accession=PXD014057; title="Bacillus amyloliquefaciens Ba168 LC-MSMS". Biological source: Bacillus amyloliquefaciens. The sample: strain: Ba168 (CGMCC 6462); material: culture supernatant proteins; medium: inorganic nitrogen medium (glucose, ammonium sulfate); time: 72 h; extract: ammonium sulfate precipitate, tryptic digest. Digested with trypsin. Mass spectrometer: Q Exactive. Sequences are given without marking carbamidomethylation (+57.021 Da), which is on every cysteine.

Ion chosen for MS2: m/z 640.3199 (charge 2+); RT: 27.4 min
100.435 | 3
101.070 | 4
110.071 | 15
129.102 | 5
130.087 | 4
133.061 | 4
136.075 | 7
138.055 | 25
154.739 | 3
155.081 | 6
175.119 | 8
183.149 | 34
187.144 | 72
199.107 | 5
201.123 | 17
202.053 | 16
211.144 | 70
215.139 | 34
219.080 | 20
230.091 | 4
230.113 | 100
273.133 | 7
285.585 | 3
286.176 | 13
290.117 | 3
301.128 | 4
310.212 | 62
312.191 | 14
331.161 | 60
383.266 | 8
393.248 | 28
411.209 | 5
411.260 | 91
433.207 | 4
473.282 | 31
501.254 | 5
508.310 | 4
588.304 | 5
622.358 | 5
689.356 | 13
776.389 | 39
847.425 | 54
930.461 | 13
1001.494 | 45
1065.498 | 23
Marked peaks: 187.144 a2, 847.425 y8, 1001.494 y10-CH4SO, 776.389 y7, 215.139 b2, 473.282 y4, 1065.498 y10, 689.356 y6, 930.461 y9-CH4SO, 286.176 b3, 175.119 y1, 588.304 y5, 101.070 imm. Q, 433.207 b4, 290.117 internal-AM[Oxidation]A
Best candidate: TIAM[Oxidation]ASTDGIQR (99%)
Mods: oxidation on M4
Chemical formula: C51H90N16O20S
Theoretical neutral mass: 1278.6238 Da
Matched intensity: 36%
From protein: ATP synthase subunit beta (atpD, A0AAP7N8E0)
Protein positions: 61-72
Precursor neutral mass: 1278.625 Da
Order taken from the database: T1-I2, G9-Q11